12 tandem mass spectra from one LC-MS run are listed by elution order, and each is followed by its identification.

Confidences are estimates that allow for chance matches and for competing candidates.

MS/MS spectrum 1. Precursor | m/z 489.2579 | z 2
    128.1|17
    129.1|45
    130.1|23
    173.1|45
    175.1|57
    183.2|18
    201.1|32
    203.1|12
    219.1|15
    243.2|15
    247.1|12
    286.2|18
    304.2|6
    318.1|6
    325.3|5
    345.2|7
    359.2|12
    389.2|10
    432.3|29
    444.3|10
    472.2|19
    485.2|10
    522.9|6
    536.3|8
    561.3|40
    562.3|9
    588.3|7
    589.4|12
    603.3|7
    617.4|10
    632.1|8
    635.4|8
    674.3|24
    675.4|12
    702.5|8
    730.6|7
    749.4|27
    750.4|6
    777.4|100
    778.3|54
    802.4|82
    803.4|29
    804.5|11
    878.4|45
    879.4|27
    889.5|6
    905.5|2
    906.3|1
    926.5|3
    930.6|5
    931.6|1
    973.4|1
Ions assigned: y1 +R = 175.1, y3 +GL = 345.2, y4 +S = 432.3, y5 +E = 561.3, y6 +L = 674.3, y7 +C = 777.4, y8 +T = 878.4, b2 +VT = 201.1, b3 +C = 304.2, b8 = 803.4, b2-H2O = 183.2, b3-H2O = 286.2, a2 = 173.1, y7++ or a4 = 389.2, y5 isotope = 562.3, y6 isotope = 675.4, y7 isotope = 778.3, b8 isotope = 804.5, y8 isotope = 879.4
Leading candidate: VTCLESGLR
Confidence: very likely

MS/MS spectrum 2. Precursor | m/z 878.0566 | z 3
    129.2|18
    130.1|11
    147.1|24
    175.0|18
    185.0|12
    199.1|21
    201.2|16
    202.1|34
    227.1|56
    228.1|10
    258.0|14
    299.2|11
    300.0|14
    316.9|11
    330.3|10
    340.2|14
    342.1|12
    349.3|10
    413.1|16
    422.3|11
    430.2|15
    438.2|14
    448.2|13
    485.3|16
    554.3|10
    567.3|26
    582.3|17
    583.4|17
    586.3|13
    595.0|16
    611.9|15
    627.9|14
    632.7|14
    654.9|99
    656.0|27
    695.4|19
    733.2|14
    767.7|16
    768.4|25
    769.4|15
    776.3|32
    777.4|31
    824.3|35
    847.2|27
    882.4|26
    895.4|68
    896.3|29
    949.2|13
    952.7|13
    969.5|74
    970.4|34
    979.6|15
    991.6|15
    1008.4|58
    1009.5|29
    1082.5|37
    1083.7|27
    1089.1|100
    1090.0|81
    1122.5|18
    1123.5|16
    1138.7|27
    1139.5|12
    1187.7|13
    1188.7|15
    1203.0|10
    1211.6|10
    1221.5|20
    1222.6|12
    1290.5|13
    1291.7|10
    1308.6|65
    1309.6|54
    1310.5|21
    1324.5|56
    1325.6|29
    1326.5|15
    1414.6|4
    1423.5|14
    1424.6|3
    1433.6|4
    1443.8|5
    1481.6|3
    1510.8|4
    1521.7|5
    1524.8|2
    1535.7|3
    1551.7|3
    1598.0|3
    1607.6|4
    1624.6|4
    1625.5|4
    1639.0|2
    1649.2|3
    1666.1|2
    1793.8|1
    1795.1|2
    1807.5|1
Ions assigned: y1 +K = 147.1, y3 +FQ = 422.3, y6 +CEN = 768.4, y7 +N = 882.4, y8++ +S = 485.3, y9 +L = 1082.5, y10 +E = 1211.6, y11 +P = 1308.6, y11++ = 654.9, y12 +D = 1423.5, y13 +S = 1510.8, y14 +N = 1624.6, b2 +NS = 202.1, b4 +VH = 438.2, b5 +E = 567.3, b6 +Q = 695.4, b7 +E = 824.3, b8 +A = 895.4, b8++ = 448.2, b9 +I = 1008.4, b10 +N = 1122.5, b12 +SD = 1324.5, b14++ +PE = 776.3, y14-NH3 = 1607.6, y19-H2O++ = 1089.1, b2-NH3 = 185.0, y8 or y17++ = 969.5, y6 isotope = 769.4, b8 isotope = 896.3, b9 isotope = 1009.5, y11 isotope = 1309.6, b12 isotope = 1325.6, y12 isotope = 1424.6, y14 isotope = 1625.5
Leading candidate: NSVHEQEAINSDPELSNCENFQK
Confidence: very likely

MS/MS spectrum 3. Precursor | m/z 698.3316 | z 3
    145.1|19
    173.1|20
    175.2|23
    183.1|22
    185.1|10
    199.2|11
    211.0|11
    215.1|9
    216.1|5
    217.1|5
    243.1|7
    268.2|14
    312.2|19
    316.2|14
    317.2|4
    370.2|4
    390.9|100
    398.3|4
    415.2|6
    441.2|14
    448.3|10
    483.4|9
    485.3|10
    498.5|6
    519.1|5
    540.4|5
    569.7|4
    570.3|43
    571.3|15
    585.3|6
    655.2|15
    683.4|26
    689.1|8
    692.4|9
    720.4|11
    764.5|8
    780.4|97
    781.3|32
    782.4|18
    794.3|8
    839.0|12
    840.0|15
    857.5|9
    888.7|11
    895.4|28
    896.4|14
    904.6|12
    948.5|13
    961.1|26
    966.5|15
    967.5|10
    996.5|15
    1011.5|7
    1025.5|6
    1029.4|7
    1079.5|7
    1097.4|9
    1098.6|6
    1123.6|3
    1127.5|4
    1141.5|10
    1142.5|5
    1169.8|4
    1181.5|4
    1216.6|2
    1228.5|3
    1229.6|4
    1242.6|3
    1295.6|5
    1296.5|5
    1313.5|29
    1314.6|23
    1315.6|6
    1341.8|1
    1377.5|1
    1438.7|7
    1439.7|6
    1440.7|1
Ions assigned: y1 +R = 175.2, y2 +H = 312.2, y3 +E = 441.2, y4 +E = 570.3, y5 +I = 683.4, y6 +P = 780.4, y6++ = 390.9, y7 +D = 895.4, y8 +T = 996.5, y9 +M = 1127.5, y10 +T = 1228.5, y11 +L = 1341.8, y12 +P = 1438.7, y14++ +CH = 840.0, y15++ +E = 904.6, y16++ +L = 961.1, y17++ +T = 1011.5, b2 +AT = 173.1, b4 +LE = 415.2, b6 +CH = 655.2, b9 +PLT = 966.5, b10 +M = 1097.4, b12 +TD = 1313.5, b3-H2O = 268.2, b9-H2O = 948.5, b10-H2O = 1079.5, b10-H2O++ = 540.4, b12-H2O = 1295.6, a2 = 145.1, y7++ or y11+++ = 448.3, parent-H2O+++ = 692.4, y4 isotope = 571.3, y6 isotope = 781.3, y7 isotope = 896.4, b9 isotope = 967.5, b10 isotope = 1098.6, b12-H2O isotope = 1296.5, b12 isotope = 1314.6, y12 isotope = 1439.7
Leading candidate: ATLECHPLTMTDPIEEHR
Confidence: very likely

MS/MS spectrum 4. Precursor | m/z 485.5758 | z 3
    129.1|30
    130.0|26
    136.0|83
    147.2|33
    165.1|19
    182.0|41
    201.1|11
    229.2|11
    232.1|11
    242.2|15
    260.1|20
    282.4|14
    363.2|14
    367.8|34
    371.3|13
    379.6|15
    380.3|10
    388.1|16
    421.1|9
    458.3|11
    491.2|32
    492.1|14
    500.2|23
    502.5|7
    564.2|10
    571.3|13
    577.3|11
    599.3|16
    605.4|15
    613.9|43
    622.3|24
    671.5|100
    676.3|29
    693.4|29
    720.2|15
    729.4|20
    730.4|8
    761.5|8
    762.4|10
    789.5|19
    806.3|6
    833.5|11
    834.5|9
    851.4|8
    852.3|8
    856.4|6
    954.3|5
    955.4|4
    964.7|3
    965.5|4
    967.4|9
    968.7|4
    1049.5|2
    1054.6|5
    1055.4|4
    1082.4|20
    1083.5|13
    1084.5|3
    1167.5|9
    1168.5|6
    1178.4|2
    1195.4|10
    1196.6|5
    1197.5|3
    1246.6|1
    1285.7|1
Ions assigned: y1 +K = 147.2, y2 +I = 260.1, y3 +Q = 388.1, y4 +C = 491.2, y5 +M = 622.3, y6 +A = 693.4, y7 +Y = 856.4, y10++ +DRV = 613.9, y11++ +D = 671.5, b2 +LD = 229.2, b4 +DR = 500.2, b5 +V = 599.3, b6 +Y = 762.4, b7 +A = 833.5, b10 +MCQ = 1195.4, y1-H2O = 129.1, y6-NH3 = 676.3, b9-H2O = 1049.5, a2 = 201.1, a5 = 571.3, y9+++ or y3-NH3 = 371.3, immonium Y = 136.0, y4 isotope = 492.1, b10 isotope = 1196.6
Leading candidate: LDDRVYAMCQIK
Confidence: very likely

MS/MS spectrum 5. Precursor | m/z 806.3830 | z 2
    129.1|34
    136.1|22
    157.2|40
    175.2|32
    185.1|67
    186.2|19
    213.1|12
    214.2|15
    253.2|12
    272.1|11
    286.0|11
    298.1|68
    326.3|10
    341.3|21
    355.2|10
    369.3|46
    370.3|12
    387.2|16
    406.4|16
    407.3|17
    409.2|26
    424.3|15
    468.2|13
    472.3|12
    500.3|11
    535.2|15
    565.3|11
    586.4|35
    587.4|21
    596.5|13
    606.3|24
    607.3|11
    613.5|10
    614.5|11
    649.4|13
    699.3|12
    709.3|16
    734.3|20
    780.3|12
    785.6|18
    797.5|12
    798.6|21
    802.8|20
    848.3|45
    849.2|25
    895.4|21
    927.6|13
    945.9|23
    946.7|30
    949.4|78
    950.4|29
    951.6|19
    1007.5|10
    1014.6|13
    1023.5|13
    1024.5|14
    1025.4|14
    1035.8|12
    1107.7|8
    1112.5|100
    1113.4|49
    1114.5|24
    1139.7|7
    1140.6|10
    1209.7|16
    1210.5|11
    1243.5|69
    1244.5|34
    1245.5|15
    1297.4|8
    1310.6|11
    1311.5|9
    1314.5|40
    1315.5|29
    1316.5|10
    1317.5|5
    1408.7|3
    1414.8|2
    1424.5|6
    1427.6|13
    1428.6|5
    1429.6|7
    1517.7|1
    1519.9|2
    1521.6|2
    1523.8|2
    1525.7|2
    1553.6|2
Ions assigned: y1 +R = 175.2, y4 +EQC = 535.2, y5 +A = 606.3, y6 +Q = 734.3, y7 +N = 848.3, y8 +T = 949.4, y9 +Y = 1112.5, y10 +M = 1243.5, y11 +A = 1314.5, y12 +L = 1427.6, b2 +AL = 185.1, b3 +L = 298.1, b4 +A = 369.3, b5 +M = 500.3, y11-NH3 = 1297.4, y13-NH3 = 1523.8, a2 = 157.2, a4 = 341.3, a5 = 472.3, parent-H2O++ = 797.5, immonium Y = 136.1, b4 isotope = 370.3, y5 isotope = 607.3, y7 isotope = 849.2, y8 isotope = 950.4, y9 isotope = 1113.4, y10 isotope = 1244.5, y11 isotope = 1315.5, y12 isotope = 1428.6
Leading candidate: ALLAMYTNQAEQCR
Confidence: very likely

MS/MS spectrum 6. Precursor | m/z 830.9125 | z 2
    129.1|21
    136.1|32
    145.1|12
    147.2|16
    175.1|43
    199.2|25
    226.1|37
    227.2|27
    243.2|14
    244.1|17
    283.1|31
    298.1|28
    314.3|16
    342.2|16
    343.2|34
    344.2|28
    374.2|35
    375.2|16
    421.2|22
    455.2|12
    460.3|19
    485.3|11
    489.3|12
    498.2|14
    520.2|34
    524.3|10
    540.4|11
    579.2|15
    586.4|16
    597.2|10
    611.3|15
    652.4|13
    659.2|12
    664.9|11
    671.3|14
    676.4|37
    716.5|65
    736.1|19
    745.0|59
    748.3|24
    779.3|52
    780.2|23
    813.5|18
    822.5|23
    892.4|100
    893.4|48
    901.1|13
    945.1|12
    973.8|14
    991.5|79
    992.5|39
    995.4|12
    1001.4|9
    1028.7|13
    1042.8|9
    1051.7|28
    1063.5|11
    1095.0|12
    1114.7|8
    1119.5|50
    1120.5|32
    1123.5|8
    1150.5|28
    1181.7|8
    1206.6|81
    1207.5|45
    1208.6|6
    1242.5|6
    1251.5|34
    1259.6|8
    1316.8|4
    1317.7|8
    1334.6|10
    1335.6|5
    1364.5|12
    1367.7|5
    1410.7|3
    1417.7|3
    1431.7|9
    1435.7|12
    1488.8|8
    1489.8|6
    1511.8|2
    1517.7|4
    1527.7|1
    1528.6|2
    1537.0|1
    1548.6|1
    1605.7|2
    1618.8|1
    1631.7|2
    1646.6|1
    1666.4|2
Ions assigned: y1 +R = 175.1, y3 +MD = 421.2, y4 +V = 520.2, y6 +GV = 676.4, y7 +C = 779.3, y8 +L = 892.4, y9 +V = 991.5, y10 +Q = 1119.5, y11 +S = 1206.6, y12 +Q = 1334.6, y13 +P = 1431.7, y13++ = 716.5, y14 +G = 1488.8, y14++ = 745.0, b5 = 455.2, y12-H2O = 1316.8, y12-NH3 = 1317.7, b6-H2O = 524.3, b7-H2O = 652.4, b12-H2O = 1123.5, a2 = 145.1, y7 isotope = 780.2, y8 isotope = 893.4, y9 isotope = 992.5, y10 isotope = 1120.5, y11 isotope = 1207.5, y12 isotope = 1335.6, y14 isotope = 1489.8
Leading candidate: TAGPQSQVLCGVVMDR
Confidence: very likely

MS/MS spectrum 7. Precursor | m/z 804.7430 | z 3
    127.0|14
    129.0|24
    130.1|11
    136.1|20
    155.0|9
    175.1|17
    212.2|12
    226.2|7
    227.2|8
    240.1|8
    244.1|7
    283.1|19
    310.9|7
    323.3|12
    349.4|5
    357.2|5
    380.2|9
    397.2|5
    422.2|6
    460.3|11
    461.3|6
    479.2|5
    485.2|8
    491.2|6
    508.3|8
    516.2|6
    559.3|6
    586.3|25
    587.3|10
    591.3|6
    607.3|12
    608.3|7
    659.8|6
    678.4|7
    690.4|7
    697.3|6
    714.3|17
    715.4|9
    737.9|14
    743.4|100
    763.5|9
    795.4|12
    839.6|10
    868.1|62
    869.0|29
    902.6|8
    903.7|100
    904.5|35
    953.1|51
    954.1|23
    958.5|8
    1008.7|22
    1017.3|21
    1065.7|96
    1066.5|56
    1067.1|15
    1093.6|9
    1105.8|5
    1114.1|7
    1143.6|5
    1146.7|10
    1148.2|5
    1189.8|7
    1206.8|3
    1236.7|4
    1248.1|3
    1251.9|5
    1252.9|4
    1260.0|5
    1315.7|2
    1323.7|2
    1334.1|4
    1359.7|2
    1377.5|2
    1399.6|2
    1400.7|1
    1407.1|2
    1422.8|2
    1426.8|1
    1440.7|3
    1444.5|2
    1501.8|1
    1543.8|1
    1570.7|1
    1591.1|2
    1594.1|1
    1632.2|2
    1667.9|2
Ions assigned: y1 +R = 175.1, y7 = 902.6, y9 +ED = 1146.7, y15++ = 839.6, y16++ +G = 868.1, y17++ +A = 903.7, y18++ +V = 953.1, y19++ +Q = 1017.3, y20++ +P = 1065.7, y21++ +P = 1114.1, y21+++ = 743.4, b2 +AG = 129.0, b4 +GP = 283.1, b5 +P = 380.2, b6 +Q = 508.3, b7 +V = 607.3, b8 +A = 678.4, b6-NH3 = 491.2, y14-NH3++ or y14-H2O++ = 795.4
Leading candidate: AGGPPQVAGAQAACSEDRMTLLLR
Confidence: very likely

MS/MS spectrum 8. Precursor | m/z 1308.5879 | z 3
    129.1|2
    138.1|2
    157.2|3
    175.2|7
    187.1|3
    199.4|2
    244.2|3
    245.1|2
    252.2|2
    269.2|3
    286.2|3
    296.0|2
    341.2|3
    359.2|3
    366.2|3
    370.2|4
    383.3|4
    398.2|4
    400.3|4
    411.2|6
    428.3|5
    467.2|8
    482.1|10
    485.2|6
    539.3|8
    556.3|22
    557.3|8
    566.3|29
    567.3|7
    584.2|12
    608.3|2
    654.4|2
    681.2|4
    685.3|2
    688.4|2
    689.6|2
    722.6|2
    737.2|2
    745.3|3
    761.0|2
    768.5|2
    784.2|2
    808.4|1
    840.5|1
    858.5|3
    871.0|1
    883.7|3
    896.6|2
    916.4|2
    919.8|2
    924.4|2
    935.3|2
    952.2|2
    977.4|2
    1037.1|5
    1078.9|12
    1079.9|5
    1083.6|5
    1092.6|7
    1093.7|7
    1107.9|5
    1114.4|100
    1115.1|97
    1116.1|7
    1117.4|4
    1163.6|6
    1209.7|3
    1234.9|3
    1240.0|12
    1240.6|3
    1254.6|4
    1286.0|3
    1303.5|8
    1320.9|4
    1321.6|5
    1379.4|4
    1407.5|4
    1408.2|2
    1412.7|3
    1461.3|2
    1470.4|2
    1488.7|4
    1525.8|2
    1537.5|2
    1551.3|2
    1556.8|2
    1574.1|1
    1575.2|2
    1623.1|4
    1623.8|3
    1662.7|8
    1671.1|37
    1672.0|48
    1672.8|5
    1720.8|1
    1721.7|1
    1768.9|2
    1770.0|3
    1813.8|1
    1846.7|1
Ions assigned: y1 +R = 175.2, y9 = 1117.4, y11++ +EE = 688.4, y18++ = 1037.1, y22++ = 1240.0, y30++ = 1671.1, b5 = 428.3, b6 +G = 485.2, b7 +V = 584.2, b8 +P = 681.2, b29++ = 1461.3, y1-H2O = 157.2, b6-H2O = 467.2, b7-H2O = 566.3, a7 = 556.3, y30+++ or b23-H2O++ = 1114.4, b7-H2O isotope = 567.3
Leading candidate: AGLGEGVPPGNYGNYGYANSGYSACEEENERLTESLR
Confidence: very likely

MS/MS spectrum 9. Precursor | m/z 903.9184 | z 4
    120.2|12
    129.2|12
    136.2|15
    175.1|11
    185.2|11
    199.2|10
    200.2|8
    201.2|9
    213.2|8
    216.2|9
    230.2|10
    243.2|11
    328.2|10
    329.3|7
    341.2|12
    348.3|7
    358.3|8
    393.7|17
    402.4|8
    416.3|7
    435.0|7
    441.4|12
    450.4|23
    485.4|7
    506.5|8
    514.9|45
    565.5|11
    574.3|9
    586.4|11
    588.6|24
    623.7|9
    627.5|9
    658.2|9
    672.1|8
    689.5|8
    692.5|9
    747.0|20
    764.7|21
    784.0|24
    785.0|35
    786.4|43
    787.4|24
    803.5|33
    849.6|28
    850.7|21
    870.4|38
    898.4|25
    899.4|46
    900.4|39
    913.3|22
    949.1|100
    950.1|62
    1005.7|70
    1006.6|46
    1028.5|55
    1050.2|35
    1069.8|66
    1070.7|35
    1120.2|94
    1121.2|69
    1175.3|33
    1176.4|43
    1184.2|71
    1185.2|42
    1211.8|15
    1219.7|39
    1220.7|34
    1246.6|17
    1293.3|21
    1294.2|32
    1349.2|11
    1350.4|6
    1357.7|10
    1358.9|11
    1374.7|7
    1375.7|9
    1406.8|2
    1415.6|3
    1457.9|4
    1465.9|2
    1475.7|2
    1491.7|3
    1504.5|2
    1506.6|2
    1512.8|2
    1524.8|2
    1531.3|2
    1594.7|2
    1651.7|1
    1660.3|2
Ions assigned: y1 +R = 175.1, y3 +ME = 435.0, y13++ = 785.0, y15++ +EQ = 913.3, y16++ +A = 949.1, y17++ +L = 1005.7, y18++ +Q = 1069.8, y19++ +T = 1120.2, y20++ +Q = 1184.2, y21++ +A = 1219.7, b6++ = 358.3, b7 +A = 786.4, b7++ = 393.7, b8++ +L = 450.4, b9 +E = 1028.5, b9++ = 514.9, b10++ +F = 588.6, b11 +A = 1246.6, b11++ = 623.7, b12 +Q = 1374.7, b13 +T = 1475.7, b13-H2O = 1457.9, b26-H2O++ = 1465.9, y7++ or b8-H2O++ = 441.4, b10 or y20-H2O++ = 1175.3, y22++ or b23-H2O++ = 1293.3, immonium F = 120.2, b7 isotope = 787.4
Leading candidate: QRETEAALEFAQTQLAEQGEESRECLTEMER
Confidence: very likely

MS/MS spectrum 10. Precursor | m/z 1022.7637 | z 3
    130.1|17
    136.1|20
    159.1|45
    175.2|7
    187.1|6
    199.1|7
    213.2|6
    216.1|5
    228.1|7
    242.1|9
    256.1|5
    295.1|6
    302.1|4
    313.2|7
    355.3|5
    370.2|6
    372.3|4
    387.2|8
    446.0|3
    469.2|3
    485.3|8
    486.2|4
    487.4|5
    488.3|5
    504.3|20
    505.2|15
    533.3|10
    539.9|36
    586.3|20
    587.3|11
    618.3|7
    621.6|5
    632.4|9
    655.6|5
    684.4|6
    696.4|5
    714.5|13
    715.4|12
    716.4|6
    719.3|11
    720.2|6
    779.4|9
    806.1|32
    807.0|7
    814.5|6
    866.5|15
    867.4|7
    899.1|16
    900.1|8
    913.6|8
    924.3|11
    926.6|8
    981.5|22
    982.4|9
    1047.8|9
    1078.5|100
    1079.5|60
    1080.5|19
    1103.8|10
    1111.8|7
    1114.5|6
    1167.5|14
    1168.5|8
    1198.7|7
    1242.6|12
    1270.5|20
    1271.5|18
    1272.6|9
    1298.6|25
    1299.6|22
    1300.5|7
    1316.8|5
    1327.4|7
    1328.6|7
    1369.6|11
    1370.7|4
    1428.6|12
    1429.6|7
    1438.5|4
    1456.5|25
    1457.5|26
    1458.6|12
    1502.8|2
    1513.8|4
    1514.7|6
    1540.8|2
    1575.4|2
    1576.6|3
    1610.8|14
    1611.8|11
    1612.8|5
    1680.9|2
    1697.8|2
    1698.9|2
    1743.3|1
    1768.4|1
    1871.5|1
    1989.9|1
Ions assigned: y1 +R = 175.2, y4 +PTM = 504.3, y5 +N = 618.3, y6 +T = 719.3, y7 +F = 866.5, y8 +D = 981.5, y9 +P = 1078.5, y9++ = 539.9, y11 +GY = 1298.6, y12 +A = 1369.6, y14 +GS = 1513.8, y15 +P = 1610.8, y16++ +W = 899.1, b2++ +TR = 130.1, b3++ +D = 187.1, b6 +GSD = 632.4, b8 +YE = 924.3, b10 +GW = 1167.5, b11 +C = 1270.5, b12 +W = 1456.5, b15 +PGS = 1697.8, b17++ +AG = 913.6, a12 = 1428.6, y15++ or b14++ = 806.1, immonium Y = 136.1, immonium W = 159.1, y6 isotope = 720.2, y7 isotope = 867.4, y8 isotope = 982.4, y9 isotope = 1079.5, b10 isotope = 1168.5, b11 isotope = 1271.5, y11 isotope = 1299.6, y12 isotope = 1370.7, b12 isotope = 1457.5, y15 isotope = 1611.8, b15 isotope = 1698.9
Leading candidate: TRDGSDYEGWCWPGSAGYPDFTNPTMR
Confidence: very likely

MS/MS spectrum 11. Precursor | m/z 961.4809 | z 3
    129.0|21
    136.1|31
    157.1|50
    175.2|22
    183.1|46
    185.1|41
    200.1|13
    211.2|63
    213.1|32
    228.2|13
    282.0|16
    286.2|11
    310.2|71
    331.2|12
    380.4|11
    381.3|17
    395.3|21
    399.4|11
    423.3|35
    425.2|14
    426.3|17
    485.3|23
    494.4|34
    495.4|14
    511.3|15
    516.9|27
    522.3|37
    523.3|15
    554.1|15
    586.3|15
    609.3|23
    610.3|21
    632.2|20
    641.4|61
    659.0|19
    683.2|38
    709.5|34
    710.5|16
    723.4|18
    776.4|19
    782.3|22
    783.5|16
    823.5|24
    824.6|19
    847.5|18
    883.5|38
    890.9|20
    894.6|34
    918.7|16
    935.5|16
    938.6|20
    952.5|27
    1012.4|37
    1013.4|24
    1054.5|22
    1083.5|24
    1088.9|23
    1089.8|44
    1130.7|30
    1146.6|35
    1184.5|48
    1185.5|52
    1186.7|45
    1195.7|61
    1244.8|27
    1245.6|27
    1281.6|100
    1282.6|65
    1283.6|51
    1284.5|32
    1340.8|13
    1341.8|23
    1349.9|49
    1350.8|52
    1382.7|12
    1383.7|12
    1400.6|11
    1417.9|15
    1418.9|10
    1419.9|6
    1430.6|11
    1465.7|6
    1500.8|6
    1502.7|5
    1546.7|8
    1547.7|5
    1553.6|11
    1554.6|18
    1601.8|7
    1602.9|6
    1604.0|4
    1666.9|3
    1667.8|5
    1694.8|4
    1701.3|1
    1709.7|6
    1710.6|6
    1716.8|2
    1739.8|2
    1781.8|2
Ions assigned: y1 +R = 175.2, y3 +FC = 425.2, y3++ = 213.1, y5 +EE = 683.2, y6 +V = 782.3, y7 +T = 883.5, y8 +E = 1012.4, y9 +A = 1083.5, y10 +T = 1184.5, y11 +P = 1281.6, y11++ = 641.4, y12 +T = 1382.7, y14 +GN = 1553.6, y15 +I = 1666.9, y16 +D = 1781.8, y20++ = 1088.9, y23++ +VLV = 1244.8, y25++ +PL = 1349.9, b2 +AI = 185.1, b4 +PL = 395.3, b5 +V = 494.4, b15 = 1500.8, b16 +T = 1601.8, y25-H2O++ = 1340.8, a2 or y1-H2O = 157.1, b5 isotope = 495.4, y8 isotope = 1013.4, y11 isotope = 1282.6, y12 isotope = 1383.7, b16 isotope = 1602.9
Leading candidate: AIPLVLVSGNHDIGNTPTAETVEEFCR
Confidence: very likely

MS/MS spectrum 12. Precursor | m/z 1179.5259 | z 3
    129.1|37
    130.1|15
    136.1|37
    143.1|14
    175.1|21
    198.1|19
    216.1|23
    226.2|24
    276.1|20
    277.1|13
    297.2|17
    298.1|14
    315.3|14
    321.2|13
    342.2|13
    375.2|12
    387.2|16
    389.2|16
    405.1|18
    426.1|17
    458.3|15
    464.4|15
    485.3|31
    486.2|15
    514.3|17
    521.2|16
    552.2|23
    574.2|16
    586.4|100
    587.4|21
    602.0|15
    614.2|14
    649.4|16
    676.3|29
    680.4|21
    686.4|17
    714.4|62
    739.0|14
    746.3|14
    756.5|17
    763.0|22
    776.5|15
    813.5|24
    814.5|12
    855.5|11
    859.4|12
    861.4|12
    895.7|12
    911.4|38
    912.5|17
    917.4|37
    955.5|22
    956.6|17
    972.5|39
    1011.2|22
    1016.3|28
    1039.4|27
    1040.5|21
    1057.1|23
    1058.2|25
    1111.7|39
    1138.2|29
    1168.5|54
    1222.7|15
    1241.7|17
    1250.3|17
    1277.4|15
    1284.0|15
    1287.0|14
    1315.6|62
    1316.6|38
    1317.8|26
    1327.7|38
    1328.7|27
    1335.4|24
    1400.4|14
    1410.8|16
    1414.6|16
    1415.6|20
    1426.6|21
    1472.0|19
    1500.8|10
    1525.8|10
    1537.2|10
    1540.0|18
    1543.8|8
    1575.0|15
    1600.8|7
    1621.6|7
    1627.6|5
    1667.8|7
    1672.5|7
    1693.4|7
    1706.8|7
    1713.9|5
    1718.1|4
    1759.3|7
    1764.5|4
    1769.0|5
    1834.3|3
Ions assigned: y2 +EK = 276.1, y4 +FE = 552.2, y5 +Q = 680.4, y7 +CQ = 911.4, y8 +Q = 1039.4, y9 +E = 1168.5, y10 +F = 1315.6, y11 +V = 1414.6, y23++ = 1426.6, b4 = 458.3, b6 +LD = 686.4, b9 +QGT = 972.5, b13++ = 746.3, b19++ = 1111.7, y1-H2O = 129.1, b9-NH3 = 955.5, a15 = 1706.8, y3 or y6++ = 405.1, immonium Y = 136.1, y7 isotope = 912.5, b9-NH3 isotope = 956.6, y8 isotope = 1040.5, y10 isotope = 1316.6
Leading candidate: SLKELDQGTPQYMENMEQVFEQCQQFEEK
Confidence: very likely

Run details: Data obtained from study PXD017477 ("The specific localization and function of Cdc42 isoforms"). Sample origin: Homo sapiens. The study asks whether the two splice isoforms of CDC42, the ubiquitous (CDC42u) and the brain isoform (CDC42b), bind different partners. GFP-tagged constitutively active forms of each isoform, and a GFP-only control, were expressed in HEK cells and pulled down with GFP-Trap beads. Co-precipitated proteins were identified by LC-MS/MS with 4 replicates per condition. Conditions of this sample: strain: HEK; material: cell lysate; extract: GFP-Trap immunoprecipitation, on-bead trypsin/LysC digest; time: 2 days after transfection. The protease here was trypsin. Instrument = Orbitrap Fusion; fragmentation = HCD. Low-resolution MS/MS; allow 0.5 m/z on fragment masses.